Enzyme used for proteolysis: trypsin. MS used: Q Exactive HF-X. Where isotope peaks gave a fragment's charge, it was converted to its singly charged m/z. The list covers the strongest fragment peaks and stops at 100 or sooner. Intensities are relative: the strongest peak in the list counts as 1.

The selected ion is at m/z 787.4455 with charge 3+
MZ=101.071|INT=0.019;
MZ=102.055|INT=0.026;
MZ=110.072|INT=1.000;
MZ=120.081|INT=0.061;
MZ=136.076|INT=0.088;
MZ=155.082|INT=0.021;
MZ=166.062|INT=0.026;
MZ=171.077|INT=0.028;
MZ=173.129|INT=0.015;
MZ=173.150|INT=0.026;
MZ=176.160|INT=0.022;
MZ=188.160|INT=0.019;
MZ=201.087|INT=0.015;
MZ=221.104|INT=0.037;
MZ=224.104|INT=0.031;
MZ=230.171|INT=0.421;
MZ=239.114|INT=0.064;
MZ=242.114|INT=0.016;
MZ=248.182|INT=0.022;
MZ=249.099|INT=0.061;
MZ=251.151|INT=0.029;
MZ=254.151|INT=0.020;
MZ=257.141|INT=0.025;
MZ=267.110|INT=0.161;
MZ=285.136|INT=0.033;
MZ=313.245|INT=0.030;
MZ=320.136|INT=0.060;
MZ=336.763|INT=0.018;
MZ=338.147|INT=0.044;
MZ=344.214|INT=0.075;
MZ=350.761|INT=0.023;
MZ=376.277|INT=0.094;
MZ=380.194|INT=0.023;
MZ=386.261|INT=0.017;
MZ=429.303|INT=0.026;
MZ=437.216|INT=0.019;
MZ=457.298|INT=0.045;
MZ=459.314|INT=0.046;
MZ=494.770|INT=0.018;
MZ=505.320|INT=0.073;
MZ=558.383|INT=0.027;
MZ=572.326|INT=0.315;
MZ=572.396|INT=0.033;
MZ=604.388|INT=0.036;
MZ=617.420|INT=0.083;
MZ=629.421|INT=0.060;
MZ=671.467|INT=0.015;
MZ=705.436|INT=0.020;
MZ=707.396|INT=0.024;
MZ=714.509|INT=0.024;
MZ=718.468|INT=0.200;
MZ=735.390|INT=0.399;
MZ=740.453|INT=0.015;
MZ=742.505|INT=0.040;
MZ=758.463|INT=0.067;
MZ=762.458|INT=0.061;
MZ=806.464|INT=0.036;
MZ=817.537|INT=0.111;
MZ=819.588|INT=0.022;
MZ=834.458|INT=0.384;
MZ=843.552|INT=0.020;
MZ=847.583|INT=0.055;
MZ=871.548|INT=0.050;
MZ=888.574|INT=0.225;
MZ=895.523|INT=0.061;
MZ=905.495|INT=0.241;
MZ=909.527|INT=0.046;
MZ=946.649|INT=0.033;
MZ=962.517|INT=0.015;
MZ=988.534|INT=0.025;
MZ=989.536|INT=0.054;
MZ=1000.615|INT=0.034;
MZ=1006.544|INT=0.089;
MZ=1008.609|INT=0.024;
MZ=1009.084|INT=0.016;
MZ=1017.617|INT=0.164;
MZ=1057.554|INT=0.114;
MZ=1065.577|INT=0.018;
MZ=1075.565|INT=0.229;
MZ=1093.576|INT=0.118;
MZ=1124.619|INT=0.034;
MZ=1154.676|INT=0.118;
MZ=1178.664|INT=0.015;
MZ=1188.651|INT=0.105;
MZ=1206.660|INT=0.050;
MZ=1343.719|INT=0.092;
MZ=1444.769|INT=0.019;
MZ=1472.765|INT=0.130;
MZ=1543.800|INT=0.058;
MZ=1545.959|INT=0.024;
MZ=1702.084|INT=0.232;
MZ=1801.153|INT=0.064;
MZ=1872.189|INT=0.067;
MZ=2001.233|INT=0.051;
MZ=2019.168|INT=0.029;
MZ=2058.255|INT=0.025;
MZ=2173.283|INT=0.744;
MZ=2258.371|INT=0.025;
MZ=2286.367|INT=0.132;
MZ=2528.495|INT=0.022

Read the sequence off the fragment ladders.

The precursor, m/z 787.4455 with charge state 3+, has neutral mass 2359.315 Da.

y series (read from the C-terminus; start 19.018, water plus a proton):
y(n) 617.420: +598.402 = residues not identified by this step
y(n) 718.468: +101.048 = T
y(n) 817.537: +99.069 = V
y(n) 888.574: +71.037 = A
y(n) 1017.617: +129.043 = E
y(n) 1154.676: +137.059 = H
Beyond the last y ion, up to the whole peptide (MH+): 1205.65 = residues not identified by this step

b series from the N-terminal end, starting value H+ (1.007):
b1 344.214: +343.207 = N with the terminal +229.16
b2 457.298: +113.084 = L/I
b3 572.326: +115.028 = D
b4 735.390: +163.064 = Y
b5 834.458: +99.068 = V
b6 905.495: +71.037 = A
b7 1006.544: +101.049 = T
b8 1093.576: +87.032 = S
b9 1206.660: +113.084 = L/I
b10 1343.719: +137.059 = H
b11 1472.765: +129.046 = E
b12 1543.800: +71.035 = A

These steps get as far as [TMT6plex]-NLDYVATSLHEAVT[598.402 Da], leaving the gaps open. Read L as L or I.

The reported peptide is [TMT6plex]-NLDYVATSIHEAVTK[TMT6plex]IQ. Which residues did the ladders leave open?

Gap 598.402 -> K[TMT6plex]IQ (598.401)
Whole peptide: calculated 2359.315 Da, measured 2359.315.

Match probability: 99%
Peak identities: y3 at 617.420, y4 at 718.468, y5 at 817.537, y6 at 888.574, y7 at 1017.617, y8 at 1154.676, b1 at 344.214, b2 at 457.298, b3 at 572.326, b4 at 735.390, b5 at 834.458, b6 at 905.495, b7 at 1006.544, b8 at 1093.576, b9 at 1206.660, b10 at 1343.719, b11 at 1472.765, b12 at 1543.800, y6-NH3 at 871.548, b7-H2O at 988.534, b8-H2O at 1075.565, b9-H2O at 1188.651, a2 at 429.303, a4 at 707.396, a5 at 806.464, a8 at 1065.577, a9 at 1178.664, a11 at 1444.769, int EA at 201.087, int HE-CO at 239.114, int HE-H2O at 249.099, int IH at 251.151, int HE at 267.110, int HEA-H2O at 320.136, int HEA at 338.147, int IHE at 380.194, int HEAV at 437.216, int TK[TMT6plex] at 459.314, int VTK[TMT6plex] at 558.383, int TK[TMT6plex]I at 572.396, int AVTK[TMT6plex] at 629.421, int VTK[TMT6plex]I at 671.467, imm. Q at 101.071, imm. E at 102.055, imm. H at 110.072, imm. Y at 136.076, tag ion at 230.171